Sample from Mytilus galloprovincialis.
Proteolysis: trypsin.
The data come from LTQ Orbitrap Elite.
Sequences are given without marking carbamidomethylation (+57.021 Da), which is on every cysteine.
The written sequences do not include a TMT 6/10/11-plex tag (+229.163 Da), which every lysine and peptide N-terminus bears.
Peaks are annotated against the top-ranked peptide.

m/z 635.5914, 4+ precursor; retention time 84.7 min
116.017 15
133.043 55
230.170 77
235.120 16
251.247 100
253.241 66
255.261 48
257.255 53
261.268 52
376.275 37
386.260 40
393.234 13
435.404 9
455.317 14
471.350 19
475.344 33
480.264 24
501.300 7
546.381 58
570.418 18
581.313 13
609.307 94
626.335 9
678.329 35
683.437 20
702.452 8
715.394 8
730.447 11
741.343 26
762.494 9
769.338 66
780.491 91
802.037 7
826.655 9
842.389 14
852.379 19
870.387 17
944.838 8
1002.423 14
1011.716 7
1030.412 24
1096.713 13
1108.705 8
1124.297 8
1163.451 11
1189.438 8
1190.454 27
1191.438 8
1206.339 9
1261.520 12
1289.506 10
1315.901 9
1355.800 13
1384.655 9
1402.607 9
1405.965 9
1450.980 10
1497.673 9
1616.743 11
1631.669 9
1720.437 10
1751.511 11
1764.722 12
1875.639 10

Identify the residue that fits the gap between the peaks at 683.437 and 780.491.
A difference of 97.054 is observed; it matches proline (P), residue mass 97.053.

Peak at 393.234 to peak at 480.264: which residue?
The gap is 87.030, which matches serine (S), residue mass 87.032.

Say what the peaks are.
imm C(cam) 133.04
tag ion 230.17
y1 376.28
b1 393.23
y2 475.34
b2 480.26
y3 546.38
internal-VIK 570.42
a3 581.31
b3 609.31
y4 683.44
internal-CVIK 730.45
a4 741.34
b4 769.34
y5 780.49
a5 842.39
b5-H2O 852.38
b5 870.39
a6 1002.42
b6 1030.41
b7 1190.45
a8 1261.52
b8 1289.51
b9 1402.61

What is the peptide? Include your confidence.
YSECTCCVIKPHAVK (very high)

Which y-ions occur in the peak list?
y1, y2, y3, y4 and y5.

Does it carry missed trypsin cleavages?
No site was missed.

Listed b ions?
b1, b2, b3, b4, b5, b6, b7, b8 and b9.

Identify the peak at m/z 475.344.
The m/z 475.344 peak is y2, meaning the last 2 residues (VK), charge 1+.